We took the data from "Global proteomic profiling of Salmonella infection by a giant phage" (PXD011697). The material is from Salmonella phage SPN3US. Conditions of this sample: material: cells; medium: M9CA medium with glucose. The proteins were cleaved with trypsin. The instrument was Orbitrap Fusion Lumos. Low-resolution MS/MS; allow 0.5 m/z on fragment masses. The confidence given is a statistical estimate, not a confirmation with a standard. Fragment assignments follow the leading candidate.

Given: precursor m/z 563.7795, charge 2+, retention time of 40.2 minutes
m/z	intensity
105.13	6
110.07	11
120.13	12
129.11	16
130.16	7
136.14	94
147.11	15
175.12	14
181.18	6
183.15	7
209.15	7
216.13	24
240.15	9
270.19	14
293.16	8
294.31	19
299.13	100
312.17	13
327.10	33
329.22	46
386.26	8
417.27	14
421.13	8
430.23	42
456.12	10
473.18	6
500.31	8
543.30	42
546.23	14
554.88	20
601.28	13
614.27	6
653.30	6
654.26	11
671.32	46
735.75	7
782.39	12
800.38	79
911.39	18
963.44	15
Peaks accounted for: 175.12 y1 | 329.22 y3 | 430.23 y4 | 543.30 y5 | 671.32 y6 | 800.38 y7 | 963.44 y8 | 327.10 b2 | 456.12 b3 | 312.17 y3-NH3 | 653.30 y6-H2O | 654.26 y6-NH3 | 782.39 y7-H2O | 473.18 y8-H2O++ | 299.13 a2 | 554.88 p-H2O++
Putative IDs:
- YYEQLTPGR	0.99
Chemical formula: C51H75N13O16; Error: -0.9 ppm; Share of listed intensity explained: 59%; Backbone bonds with an ion: 7 of 8; Taxon: Salmonella phage